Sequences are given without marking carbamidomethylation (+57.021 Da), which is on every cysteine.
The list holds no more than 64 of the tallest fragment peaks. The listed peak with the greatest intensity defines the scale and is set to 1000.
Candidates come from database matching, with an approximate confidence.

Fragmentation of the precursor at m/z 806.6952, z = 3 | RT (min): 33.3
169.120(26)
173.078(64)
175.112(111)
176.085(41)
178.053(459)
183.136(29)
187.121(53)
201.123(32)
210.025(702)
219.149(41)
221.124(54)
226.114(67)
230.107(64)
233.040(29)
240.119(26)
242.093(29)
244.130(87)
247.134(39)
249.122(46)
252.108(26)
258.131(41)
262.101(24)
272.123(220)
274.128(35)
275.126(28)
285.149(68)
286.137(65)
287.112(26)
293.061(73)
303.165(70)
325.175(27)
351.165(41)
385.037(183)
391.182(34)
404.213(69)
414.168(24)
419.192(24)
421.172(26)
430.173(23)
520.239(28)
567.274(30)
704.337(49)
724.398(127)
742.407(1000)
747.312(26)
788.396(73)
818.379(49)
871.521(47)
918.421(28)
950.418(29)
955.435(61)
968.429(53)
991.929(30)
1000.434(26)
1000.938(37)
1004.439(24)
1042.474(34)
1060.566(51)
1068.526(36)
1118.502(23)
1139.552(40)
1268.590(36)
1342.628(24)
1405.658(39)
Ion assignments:
- y2 +QK[+27.9949], 303.17
- y3 +T, 404.21
- y4 +Y, 567.27
- y5 +H, 704.34
- y6 +N, 818.38
- y7 +H, 955.44
- y8 +L, 1068.53
- y9 +A, 1139.55
- y10 +E, 1268.59
- y11 +H, 1405.66
- y16 2+, 1000.43
- b3 +GDV, 272.12
- b4 +F, 419.19
- b5 +T, 520.24
- y2-NH3, 286.14
- y16-NH3 2+, 991.93
- a3, 244.13
- y16 2+ isotope, 1000.94
Putative peptide: GDVFTCSVM[+15.9949]HEALHNHYTQK[+27.9949]
Probability correct: 25%
Competing matches: GDVFTCSVM[+15.9949]HEALHNHYT[+27.9949]QK, 10%
The fragments leave the site open.
Neutral mass: 2417.064 Da

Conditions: The sample originates from Mus musculus. The sample: extract: anti-Kv1.2 immunoprecipitate (CHAPS-solubilised). Protease: trypsin. What were the spectra measured on? Q Exactive.